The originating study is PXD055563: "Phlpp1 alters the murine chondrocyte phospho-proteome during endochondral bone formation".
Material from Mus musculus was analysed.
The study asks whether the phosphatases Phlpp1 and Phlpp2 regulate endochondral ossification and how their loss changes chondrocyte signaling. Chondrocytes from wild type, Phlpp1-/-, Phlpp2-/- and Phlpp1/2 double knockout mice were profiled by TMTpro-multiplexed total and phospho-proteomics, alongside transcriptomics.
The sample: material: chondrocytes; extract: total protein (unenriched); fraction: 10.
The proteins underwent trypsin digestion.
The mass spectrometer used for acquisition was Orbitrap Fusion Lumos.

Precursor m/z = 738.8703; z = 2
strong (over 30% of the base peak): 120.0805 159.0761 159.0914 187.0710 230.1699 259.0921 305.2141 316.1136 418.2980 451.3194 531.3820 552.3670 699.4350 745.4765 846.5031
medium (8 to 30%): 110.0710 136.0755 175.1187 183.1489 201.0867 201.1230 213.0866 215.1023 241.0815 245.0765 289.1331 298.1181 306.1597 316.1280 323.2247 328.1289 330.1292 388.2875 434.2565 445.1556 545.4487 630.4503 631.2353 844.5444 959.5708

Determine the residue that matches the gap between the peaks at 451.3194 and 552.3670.
For a gap of 101.0476, the match is threonine (T), with residue mass 101.0477.

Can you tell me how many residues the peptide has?
The peptide has 9 residues.

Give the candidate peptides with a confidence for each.
DAEEWFFTK[TMTpro], probability 99%

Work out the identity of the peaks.
- immonium F, 120.0805
- a_2, 159.0761
- immonium W, 159.0914
- b_2, 187.0710
- int. AE, 201.0867
- int. EE-H2O, 241.0815
- int. EE, 259.0921
- int. EW-H2O, 298.1181
- whole tag, 305.2141
- b_3, 316.1136
- int. EW, 316.1280
- int. AEE, 330.1292
- b_4, 445.1556
- y_1, 451.3194
- y_2, 552.3670
- b_5, 631.2353
- y_3, 699.4350
- y_4, 846.5031

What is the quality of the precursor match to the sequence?
Theoretical m/z = 738.8701, thus error = +0.2 ppm.

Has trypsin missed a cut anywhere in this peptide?
No missed sites.

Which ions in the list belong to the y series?
y1, y2, y3 and y4.

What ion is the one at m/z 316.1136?
For m/z 316.1136, the assignment is b_3: the first 3 residues (DAE), charge 1+.